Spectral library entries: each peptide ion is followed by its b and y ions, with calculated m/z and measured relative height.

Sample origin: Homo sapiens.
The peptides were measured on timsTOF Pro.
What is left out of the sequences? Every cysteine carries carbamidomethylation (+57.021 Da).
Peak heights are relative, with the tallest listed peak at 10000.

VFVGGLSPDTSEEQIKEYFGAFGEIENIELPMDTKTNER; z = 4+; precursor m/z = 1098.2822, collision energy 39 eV
mz=460.255; int=7358; ann=b5
mz=519.252; int=5439; ann=y4
mz=573.340; int=5679; ann=b6
mz=660.372; int=10000; ann=b7
mz=1068.518; int=6958; ann=y18^2+
mz=1204.599; int=7202; ann=y10

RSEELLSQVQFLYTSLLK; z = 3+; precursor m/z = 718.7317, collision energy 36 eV
mz=408.217; int=8281; ann=b7^2+
mz=419.258; int=10000; ann=y7^2+
mz=502.226; int=4846; ann=b4
mz=561.361; int=3191; ann=y5
mz=615.310; int=6133; ann=b5
mz=724.424; int=5093; ann=y6
mz=728.394; int=5522; ann=b6
mz=797.417; int=2576; ann=b13^2+
mz=815.426; int=2883; ann=b7
mz=837.508; int=3621; ann=y7
mz=943.484; int=3313; ann=b8
mz=984.576; int=3374; ann=y8
mz=1042.553; int=4417; ann=b9
mz=1112.635; int=9082; ann=y9
mz=1170.611; int=4233; ann=b10

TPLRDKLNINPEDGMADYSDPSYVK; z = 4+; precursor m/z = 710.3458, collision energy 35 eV
mz=398.198; int=6582; ann=y7^2+
mz=496.277; int=4844; ann=y4
mz=537.243; int=4285; ann=y9^2+
mz=583.320; int=3789; ann=b5
mz=593.329; int=10000; ann=y5
mz=708.356; int=5464; ann=y6
mz=711.415; int=5405; ann=b6
mz=753.899; int=5527; ann=b13^2+
mz=782.410; int=7144; ann=b14^2+
mz=795.388; int=3540; ann=y7
mz=824.499; int=2856; ann=b7
mz=847.930; int=3665; ann=b15^2+
mz=940.962; int=4968; ann=b17^2+
mz=958.452; int=559; ann=y8
mz=1066.010; int=5156; ann=b19^2+
mz=1073.479; int=2050; ann=y9
mz=1144.516; int=3354; ann=y10
mz=1165.669; int=2671; ann=b10

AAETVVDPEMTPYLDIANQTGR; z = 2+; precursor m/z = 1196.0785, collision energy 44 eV
mz=461.247; int=2236; ann=y4
mz=571.309; int=10000; ann=b6
mz=686.336; int=5132; ann=b7
mz=874.438; int=3816; ann=y8
mz=912.431; int=1974; ann=b9
mz=1144.519; int=4407; ann=b11
mz=1247.638; int=2632; ann=y11
mz=1348.686; int=3093; ann=y12
mz=1479.726; int=1316; ann=y13

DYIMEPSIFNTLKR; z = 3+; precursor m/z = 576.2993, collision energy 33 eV
mz=259.176; int=2517; ann=y4^2+
mz=279.098; int=3208; ann=b2
mz=303.214; int=2413; ann=y2
mz=392.182; int=2861; ann=b3
mz=416.298; int=2275; ann=y3
mz=446.274; int=7827; ann=y7^2+
mz=489.790; int=3552; ann=y8^2+
mz=517.346; int=2551; ann=y4
mz=538.317; int=10000; ann=y9^2+
mz=631.389; int=2656; ann=y5
mz=778.457; int=3760; ann=y6
mz=891.541; int=8140; ann=y7
mz=978.573; int=2725; ann=y8
mz=1075.626; int=2656; ann=y9
mz=1204.668; int=310; ann=y10
mz=1335.709; int=1138; ann=y11

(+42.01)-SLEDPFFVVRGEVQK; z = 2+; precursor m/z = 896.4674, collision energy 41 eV
mz=275.171; int=10000; ann=y2
mz=560.304; int=6602; ann=y5
mz=584.256; int=654; ann=b5
mz=716.405; int=5752; ann=y6
mz=815.473; int=3333; ann=y7
mz=914.542; int=4902; ann=y8
mz=1061.610; int=4902; ann=y9
mz=1232.631; int=719; ann=b10

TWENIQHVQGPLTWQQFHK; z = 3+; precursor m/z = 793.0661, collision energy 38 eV
mz=288.134; int=3008; ann=b2
mz=417.177; int=8291; ann=b3
mz=531.220; int=732; ann=b4
mz=592.814; int=5449; ann=y9^2+
mz=687.357; int=3901; ann=y5
mz=867.447; int=10000; ann=y14^2+
mz=873.437; int=7969; ann=y6
mz=909.421; int=4229; ann=b7
mz=923.989; int=7153; ann=y15^2+
mz=973.979; int=4229; ann=b16^2+
mz=974.484; int=6260; ann=y7
mz=981.011; int=6504; ann=y16^2+
mz=1045.532; int=6016; ann=y17^2+
mz=1087.568; int=7803; ann=y8
mz=1184.621; int=6665; ann=y9
mz=1193.570; int=5933; ann=b10
mz=1241.643; int=1626; ann=y10